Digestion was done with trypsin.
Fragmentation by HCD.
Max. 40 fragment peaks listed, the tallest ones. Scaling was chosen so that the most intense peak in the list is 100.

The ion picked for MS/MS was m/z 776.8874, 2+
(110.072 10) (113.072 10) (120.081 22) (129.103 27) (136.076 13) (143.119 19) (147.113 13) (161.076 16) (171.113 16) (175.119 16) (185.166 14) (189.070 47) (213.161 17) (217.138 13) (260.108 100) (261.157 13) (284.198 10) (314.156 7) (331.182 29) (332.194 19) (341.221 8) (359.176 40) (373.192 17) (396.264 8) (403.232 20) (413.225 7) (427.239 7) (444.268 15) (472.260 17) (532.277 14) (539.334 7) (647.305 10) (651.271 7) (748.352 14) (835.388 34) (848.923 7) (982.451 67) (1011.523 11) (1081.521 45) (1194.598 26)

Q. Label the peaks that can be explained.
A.
y1 +K: 147.11
y2 +N: 261.16
y3 +A: 332.19
y4 +A: 403.23
y5 +E: 532.28
y6 +D: 647.31
y7 +T: 748.35
y8 +S: 835.39
y9 +F: 982.45
y10 +V: 1081.52
y11 +L: 1194.60
b2 +GM: 189.07
b3 +A: 260.11
b4 +V: 359.18
b5 +L: 472.26
y1-H2O: 129.10
a2: 161.08
a4: 331.18
a5: 444.27
int AV-CO: 143.12
int AV: 171.11
int VL-CO: 185.17
int VL: 213.16
int AVL: 284.20
imm(F): 120.08

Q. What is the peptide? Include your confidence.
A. GMAVLVFSTDEAANK
Confidence: 99%
Other possibilities: none in contention

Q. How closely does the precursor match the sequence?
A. Expected m/z 776.8874; deviation 0.0 ppm.

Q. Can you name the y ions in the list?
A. y1, y2, y3, y4, y5, y6, y7, y8, y9, y10 and y11.

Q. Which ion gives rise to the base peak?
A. m/z 260.108 is assigned as b3, that is, the first 3 residues (GMA), charge 1+.

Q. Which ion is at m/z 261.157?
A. mz=261.157; ion=y2; description=the last 2 residues (NK), charge 1+